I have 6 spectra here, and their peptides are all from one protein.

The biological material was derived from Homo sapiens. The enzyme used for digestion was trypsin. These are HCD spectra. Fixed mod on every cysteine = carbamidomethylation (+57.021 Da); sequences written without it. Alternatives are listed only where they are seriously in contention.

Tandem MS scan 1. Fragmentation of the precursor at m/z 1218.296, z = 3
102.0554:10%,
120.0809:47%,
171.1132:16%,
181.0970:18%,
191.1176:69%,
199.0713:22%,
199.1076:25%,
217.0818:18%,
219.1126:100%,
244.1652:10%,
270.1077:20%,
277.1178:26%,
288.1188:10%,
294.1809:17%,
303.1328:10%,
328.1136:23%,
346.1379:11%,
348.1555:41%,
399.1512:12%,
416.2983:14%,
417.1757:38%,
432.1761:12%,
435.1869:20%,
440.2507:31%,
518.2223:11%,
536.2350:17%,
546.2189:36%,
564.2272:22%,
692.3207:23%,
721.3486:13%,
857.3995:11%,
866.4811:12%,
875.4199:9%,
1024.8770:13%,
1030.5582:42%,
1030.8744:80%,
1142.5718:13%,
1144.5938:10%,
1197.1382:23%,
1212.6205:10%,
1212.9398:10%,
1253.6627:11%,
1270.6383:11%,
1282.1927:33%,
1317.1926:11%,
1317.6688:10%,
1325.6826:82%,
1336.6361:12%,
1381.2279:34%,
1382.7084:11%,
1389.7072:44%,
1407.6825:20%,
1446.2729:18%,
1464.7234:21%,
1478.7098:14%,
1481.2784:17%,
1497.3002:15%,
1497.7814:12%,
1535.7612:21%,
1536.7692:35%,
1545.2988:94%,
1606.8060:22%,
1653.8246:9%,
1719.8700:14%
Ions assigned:
219.1126: b2
1545.2988: y28++
1325.6826: y24++
191.1176: a2
120.0809: imm. F
1389.7072: y25++
348.1555: b3
417.1757: b4-H2O
546.2189: b5-H2O
1536.7692: y13 iso1
1381.2279: y25-NH3++
1282.1927: y23++
440.2507: int PTLQ
277.1178: int FE
199.1076: int PT
1197.1382: y21++
564.2272: b5
1606.8060: y14
199.0713: int ES-H2O
1535.7612: y13
1464.7234: y12
435.1869: b4
1407.6825: y11
181.0970: int PT-H2O
217.0818: int ES
1446.2729: y26++
536.2350: a5
171.1132: int GI
1719.8700: y15
416.2983: y3
1142.5718: y9
866.4811: y7
1253.6627: y22++
1317.1926: y24-NH3++
1270.6383: y10
857.3995: b8-H2O
102.0554: imm. E
1212.6205: precursor-NH3+++
875.4199: b8
Candidate: AFESEPTLQSGINYAVLLLAAGHQFESSFELRK 99%

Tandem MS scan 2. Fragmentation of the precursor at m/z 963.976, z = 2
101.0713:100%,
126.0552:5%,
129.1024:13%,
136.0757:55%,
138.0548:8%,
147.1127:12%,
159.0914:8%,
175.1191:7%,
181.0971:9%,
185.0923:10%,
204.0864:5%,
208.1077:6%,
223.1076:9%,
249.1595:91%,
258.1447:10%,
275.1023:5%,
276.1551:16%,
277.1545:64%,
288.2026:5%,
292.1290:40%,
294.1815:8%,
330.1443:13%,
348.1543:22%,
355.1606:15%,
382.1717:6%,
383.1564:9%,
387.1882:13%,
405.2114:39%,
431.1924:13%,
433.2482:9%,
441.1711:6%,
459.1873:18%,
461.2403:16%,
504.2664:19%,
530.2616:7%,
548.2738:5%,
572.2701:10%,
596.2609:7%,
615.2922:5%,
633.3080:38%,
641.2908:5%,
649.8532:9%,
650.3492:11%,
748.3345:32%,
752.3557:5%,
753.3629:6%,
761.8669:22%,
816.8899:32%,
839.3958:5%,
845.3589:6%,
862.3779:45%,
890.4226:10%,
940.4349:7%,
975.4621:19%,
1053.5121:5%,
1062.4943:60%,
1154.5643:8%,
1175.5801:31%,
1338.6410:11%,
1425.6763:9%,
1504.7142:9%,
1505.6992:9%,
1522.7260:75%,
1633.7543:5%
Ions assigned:
101.0713: imm. Q
249.1595: a2
277.1545: b2
1062.4943: y9
136.0757: imm. Y
862.3779: y7
292.1290: int YQ
405.2114: b3
633.3080: y5
748.3345: y6
816.8899: y14-H2O++
1175.5801: y10
348.1543: int PSY
761.8669: y13++
975.4621: y8
504.2664: y4
461.2403: int PSYL
276.1551: y2
387.1882: y3-H2O
330.1443: int PSY-H2O
129.1024: y1-H2O
147.1127: y1
1338.6410: y11
258.1447: y2-H2O
572.2701: b5-NH3
185.0923: int PS
1425.6763: y12
845.3589: y7-NH3
548.2738: int PSYLS
752.3557: b6
615.2922: y5-H2O
Candidate: IYQPSYLSINN[Deamidated]EVEEK 99%

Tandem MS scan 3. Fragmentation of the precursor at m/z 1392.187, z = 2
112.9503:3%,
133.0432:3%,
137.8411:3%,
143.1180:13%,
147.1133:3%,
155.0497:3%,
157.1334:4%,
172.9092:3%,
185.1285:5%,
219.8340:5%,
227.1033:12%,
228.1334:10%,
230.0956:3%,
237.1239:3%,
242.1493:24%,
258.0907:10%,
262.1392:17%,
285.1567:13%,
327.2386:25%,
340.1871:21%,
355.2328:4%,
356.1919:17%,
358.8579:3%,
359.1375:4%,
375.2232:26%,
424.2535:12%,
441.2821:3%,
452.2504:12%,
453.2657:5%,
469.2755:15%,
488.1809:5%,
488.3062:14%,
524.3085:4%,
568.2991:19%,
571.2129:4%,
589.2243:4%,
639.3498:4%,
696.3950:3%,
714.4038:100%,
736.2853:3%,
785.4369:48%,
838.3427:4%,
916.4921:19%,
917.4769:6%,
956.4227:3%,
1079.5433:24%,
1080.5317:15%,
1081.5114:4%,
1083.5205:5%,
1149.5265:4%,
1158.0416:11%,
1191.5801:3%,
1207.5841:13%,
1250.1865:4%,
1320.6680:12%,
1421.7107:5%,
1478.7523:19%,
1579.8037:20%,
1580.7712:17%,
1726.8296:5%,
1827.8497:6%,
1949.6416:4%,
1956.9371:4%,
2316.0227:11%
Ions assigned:
714.4038: y6
785.4369: y7
375.2232: y3
327.2386: a4
1079.5433: y9
242.1493: b3
340.1871: int PEI
1579.8037: y14
568.2991: int PEIID
1478.7523: y13
916.4921: y8
262.1392: y2
356.1919: int AGIN
469.2755: b5
488.3062: y4
1207.5841: y10
285.1567: int GIN
227.1033: int PE
452.2504: b5-NH3
1320.6680: y11
1158.0416: y20++
258.0907: int PC
228.1334: int IN
1421.7107: y12
488.1809: int PCTE
185.1285: b2
359.1375: int PCT
157.1334: a2
355.2328: b4
1956.9371: y17
1149.5265: y20-NH3++
589.2243: int PCTET
230.0956: int PC-CO
133.0432: imm. C(cam)
696.3950: y6-H2O
147.1133: y1
441.2821: a5
Candidate: LAGINPCTETFTGTLQYMAPEIIDK 99%

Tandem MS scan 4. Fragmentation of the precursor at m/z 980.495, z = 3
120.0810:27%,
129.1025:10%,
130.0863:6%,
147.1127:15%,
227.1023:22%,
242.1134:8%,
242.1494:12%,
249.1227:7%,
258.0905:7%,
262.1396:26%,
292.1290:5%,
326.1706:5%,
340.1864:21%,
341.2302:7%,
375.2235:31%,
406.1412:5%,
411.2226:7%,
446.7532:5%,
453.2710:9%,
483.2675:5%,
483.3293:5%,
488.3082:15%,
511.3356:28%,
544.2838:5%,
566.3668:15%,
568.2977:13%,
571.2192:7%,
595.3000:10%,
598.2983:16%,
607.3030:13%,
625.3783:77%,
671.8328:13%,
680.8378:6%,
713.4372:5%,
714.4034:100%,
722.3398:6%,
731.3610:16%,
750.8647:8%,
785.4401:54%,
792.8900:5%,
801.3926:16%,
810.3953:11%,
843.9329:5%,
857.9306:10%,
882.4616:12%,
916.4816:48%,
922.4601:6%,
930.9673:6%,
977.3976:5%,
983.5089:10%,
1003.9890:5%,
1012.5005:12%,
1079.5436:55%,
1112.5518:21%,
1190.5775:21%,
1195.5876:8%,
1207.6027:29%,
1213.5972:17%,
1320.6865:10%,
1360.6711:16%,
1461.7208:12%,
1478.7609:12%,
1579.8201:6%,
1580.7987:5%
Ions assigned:
714.4034: y6
625.3783: b6
1079.5436: y9
785.4401: y7
916.4816: y8
375.2235: y3
1207.6027: y10
511.3356: b5
120.0810: imm. F
262.1396: y2
227.1023: int PE
1190.5775: y10-NH3
1112.5518: b10
340.1864: int PEI
1213.5972: b11
1360.6711: b12
598.2983: b11-H2O++
731.3610: b13++
801.3926: b15-H2O++
488.3082: y4
147.1127: y1
568.2977: int PEIID
607.3030: b11++
671.8328: b12-H2O++
882.4616: b8
1461.7208: b13
242.1494: int LQ
1012.5005: b18++
1478.7609: y13
810.3953: b15++
1320.6865: y11
129.1025: y1-H2O
983.5089: b9
857.9306: b16-H2O++
595.3000: y10-H2O++
453.2710: int PEII
1195.5876: b11-H2O
750.8647: b14-H2O++
341.2302: b3
411.2226: int APEI
258.0905: int PC
249.1227: int TF
680.8378: b12++
922.4601: b17-NH3++
930.9673: b17++
130.0863: y1-NH3
292.1290: int QY
1003.9890: b18-NH3++
Candidate: RLAGINPCTETFTGTLQYMAPEIIDK 99%

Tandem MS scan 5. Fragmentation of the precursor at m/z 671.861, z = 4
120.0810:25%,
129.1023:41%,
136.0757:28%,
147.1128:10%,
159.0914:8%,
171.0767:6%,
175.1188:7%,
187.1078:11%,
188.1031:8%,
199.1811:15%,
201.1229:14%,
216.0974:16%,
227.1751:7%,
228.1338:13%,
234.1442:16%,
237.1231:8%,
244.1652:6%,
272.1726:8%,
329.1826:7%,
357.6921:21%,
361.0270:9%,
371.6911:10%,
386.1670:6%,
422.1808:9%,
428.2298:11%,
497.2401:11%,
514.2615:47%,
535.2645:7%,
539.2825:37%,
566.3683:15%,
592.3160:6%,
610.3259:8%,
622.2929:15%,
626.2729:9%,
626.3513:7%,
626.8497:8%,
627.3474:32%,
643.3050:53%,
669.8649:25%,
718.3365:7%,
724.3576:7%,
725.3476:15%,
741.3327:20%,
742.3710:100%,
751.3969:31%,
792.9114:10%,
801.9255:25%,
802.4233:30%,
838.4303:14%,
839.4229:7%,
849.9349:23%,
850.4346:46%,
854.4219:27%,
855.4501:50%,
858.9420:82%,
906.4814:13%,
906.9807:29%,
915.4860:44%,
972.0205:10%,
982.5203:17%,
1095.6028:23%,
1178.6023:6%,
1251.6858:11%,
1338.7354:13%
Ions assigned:
742.3710: b7
858.9420: y16++
643.3050: b6
855.4501: b8
850.4346: y16-NH3++
915.4860: y17++
129.1023: y1-H2O
539.2825: y5
751.3969: y14++
802.4233: y15++ iso1
906.9807: b17-H2O++
136.0757: imm. Y
854.4219: y8
669.8649: y13++
801.9255: y15++
120.0810: imm. F
849.9349: y16-H2O++
1095.6028: y10
741.3327: y7
982.5203: y9
234.1442: y2
216.0974: int NT
725.3476: b7-NH3
199.1811: int LI-CO
838.4303: b8-NH3
201.1229: a2
906.4814: y17-H2O++
1338.7354: y13
228.1338: int IN
1251.6858: y12
428.2298: b8++
371.6911: b7++
147.1128: y1
792.9114: y15-H2O++
972.0205: y18++
626.2729: b6-NH3
626.8497: y12++ iso1
188.1031: int NT-CO
724.3576: b7-H2O
626.3513: y12++
227.1751: int LI
329.1826: int INT
592.3160: b11++
386.1670: int GDNV
Candidate: DIKGDNVLINTYSGVLKISDFGTSK 99%

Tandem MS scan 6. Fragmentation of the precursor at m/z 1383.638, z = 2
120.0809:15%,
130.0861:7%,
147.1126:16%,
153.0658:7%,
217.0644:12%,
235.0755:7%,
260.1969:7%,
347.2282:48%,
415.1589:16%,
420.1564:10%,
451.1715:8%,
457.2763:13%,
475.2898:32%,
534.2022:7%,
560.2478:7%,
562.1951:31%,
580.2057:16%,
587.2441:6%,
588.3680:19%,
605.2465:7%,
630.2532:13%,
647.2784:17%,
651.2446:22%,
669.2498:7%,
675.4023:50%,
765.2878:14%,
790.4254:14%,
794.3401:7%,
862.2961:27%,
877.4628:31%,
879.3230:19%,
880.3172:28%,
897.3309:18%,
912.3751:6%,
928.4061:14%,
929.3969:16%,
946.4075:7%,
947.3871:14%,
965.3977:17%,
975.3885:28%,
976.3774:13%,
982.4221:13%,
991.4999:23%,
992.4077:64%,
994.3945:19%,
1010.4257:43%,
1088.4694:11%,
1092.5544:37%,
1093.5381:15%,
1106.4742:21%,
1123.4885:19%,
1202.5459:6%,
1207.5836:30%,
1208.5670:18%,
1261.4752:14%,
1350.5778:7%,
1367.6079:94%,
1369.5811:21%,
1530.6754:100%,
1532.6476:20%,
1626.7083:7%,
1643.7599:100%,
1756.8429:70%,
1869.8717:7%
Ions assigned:
1643.7599: y14
1530.6754: y13
1367.6079: y12
1756.8429: y15
992.4077: b9-H2O
675.4023: y6
347.2282: y3
1010.4257: b9
1092.5544: y10
475.2898: y4
877.4628: y8
1207.5836: y11
880.3172: b8-NH3
991.4999: y9
651.2446: b6-H2O
1106.4742: b10-NH3
1123.4885: b10
588.3680: y5
879.3230: b8-H2O
897.3309: b8
580.2057: b5-H2O
147.1126: y1
120.0809: imm. F
790.4254: y7
765.2878: b7-H2O
982.4221: a9
457.2763: y4-H2O
217.0644: int SM[Oxidation]-H2O
420.1564: int SM[Oxidation]AN
1350.5778: y12-NH3
1626.7083: y14-NH3
260.1969: y2
669.2498: b6
130.0861: y1-NH3
235.0755: int SM[Oxidation]
Candidate: ESFSM[Oxidation]ANNIILYCDTNSDSLQSLK 99%

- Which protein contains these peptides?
  Mitogen-activated protein kinase kinase kinase 5 (MAP3K5, Q99683).

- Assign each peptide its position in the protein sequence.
  ESFSMANNIILYCDTNSDSLQSLK (173-196), AFESEPTLQSGINYAVLLLAAGHQFESSFELRK (422-454), IYQPSYLSINNEVEEK (569-584), DIKGDNVLINTYSGVLKISDFGTSK (803-827), RLAGINPCTETFTGTLQYMAPEIIDK (828-853), LAGINPCTETFTGTLQYMAPEIIDK (829-853).

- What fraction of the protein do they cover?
  The peptides include 124 of the 1374 residues of the protein (9%).